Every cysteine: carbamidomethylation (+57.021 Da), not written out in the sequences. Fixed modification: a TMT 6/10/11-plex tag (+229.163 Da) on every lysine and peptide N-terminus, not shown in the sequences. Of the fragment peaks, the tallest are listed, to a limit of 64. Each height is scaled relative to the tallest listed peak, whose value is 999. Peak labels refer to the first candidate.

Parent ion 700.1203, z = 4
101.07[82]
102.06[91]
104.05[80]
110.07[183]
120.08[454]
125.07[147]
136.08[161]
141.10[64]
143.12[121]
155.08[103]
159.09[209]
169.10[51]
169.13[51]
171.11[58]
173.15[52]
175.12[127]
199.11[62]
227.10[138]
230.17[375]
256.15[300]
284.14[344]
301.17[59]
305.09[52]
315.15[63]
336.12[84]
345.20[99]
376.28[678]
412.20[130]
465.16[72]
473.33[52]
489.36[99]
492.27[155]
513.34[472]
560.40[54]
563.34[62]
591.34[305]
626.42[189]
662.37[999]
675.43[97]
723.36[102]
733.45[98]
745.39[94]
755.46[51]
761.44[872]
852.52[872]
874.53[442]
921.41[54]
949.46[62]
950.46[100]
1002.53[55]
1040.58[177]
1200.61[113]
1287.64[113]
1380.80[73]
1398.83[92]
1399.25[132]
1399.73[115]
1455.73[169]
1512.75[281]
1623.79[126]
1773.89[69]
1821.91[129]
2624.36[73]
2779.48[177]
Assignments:
- 376.28: y1 +K
- 513.34: y2 +H
- 626.42: y3 +L
- 755.46: y4 +E
- 852.52: y5 +P
- 1040.58: y7 +GM
- 1200.61: y8 +C
- 1287.64: y9 +S
- 1455.73: y11 +PA
- 1512.75: y12 +G
- 345.20: b1 +D
- 492.27: b2 +F
- 591.34: b3 +V
- 662.37: b4 +A
- 761.44: b5 +V
- 874.53: b6 +L
- 1623.79: y13-NH3
- 563.34: a3
- 733.45: a5
- 141.10: internal-PA-CO
- 143.12: internal-VA-CO
- 155.08: internal-GP
- 169.10: internal-PA
- 171.11: internal-VA
- 199.11: internal-PE-CO
- 227.10: internal-PE
- 256.15: internal-PW-CO
- 284.14: internal-PW
- 305.09: internal-SCG
- 315.15: internal-WQ
- 412.20: internal-PWQ
- 101.07: imm Q
- 102.06: imm E
- 104.05: imm M
- 110.07: imm H
- 120.08: imm F
- 159.09: imm W
- 230.17: tag ion
Suggested sequence: DFVAVLPWQGPASCGMPELHK (very high, 99%)
Modifications: only the fixed ones | Error: +0.9 ppm | Explained intensity: 79% | Bond coverage: 16 of 20 | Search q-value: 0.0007 | Source protein: Phosphogluconate dehydratase (edd2, Q0JY25) | Organism: Cupriavidus necator | Order taken from the database: P7-Q9, P11-A12, G15-M16

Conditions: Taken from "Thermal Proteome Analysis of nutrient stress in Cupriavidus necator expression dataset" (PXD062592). The specimen is from Cupriavidus necator H16. Conditions of this sample: strain: H16; material: cells. Protease for the digest: trypsin. Tandem mass spectra were obtained on Q Exactive. Multiply charged fragments may be listed at their singly charged m/z, since the data were charge-deconvoluted.